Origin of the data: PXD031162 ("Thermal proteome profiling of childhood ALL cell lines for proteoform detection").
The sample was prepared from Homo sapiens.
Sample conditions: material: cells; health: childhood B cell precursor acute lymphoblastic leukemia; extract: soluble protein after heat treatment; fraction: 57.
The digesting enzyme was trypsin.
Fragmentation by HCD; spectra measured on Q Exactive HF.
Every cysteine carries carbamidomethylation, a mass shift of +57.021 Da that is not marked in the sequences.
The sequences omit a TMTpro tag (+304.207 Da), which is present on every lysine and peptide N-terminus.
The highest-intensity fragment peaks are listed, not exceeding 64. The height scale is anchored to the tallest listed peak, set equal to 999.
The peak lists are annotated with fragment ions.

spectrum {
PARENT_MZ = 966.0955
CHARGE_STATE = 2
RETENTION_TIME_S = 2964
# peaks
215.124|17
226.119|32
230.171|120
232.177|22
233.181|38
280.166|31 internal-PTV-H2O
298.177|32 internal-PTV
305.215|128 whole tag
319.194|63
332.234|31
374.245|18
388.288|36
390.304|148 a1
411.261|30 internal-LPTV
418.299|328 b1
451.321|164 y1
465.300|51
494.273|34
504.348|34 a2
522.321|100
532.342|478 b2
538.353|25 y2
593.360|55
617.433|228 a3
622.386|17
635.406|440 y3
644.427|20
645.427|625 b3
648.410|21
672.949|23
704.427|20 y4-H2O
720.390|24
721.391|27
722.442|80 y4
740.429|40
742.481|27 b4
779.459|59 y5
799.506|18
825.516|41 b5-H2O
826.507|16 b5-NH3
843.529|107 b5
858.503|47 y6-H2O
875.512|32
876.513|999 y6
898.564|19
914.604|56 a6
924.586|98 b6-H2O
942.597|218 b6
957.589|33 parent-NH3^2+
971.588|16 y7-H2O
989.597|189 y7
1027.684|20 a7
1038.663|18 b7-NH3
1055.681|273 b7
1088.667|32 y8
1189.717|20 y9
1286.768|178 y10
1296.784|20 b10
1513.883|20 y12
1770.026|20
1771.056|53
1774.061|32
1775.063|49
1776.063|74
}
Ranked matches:
1. INLPTVLPGSPSK (prob. 0.99)
Elemental formula: C76[13C]14H153N17[15N]4O24
Intensity explained: 83%
Cleavages seen: 12 of 12
Source protein: Thymidine kinase, cytosolic (TK1, P04183)
Protein positions: 4-16
Taxon: Homo sapiens
Neutral mass: 1930.176 Da
Termini: one end was not made by the enzyme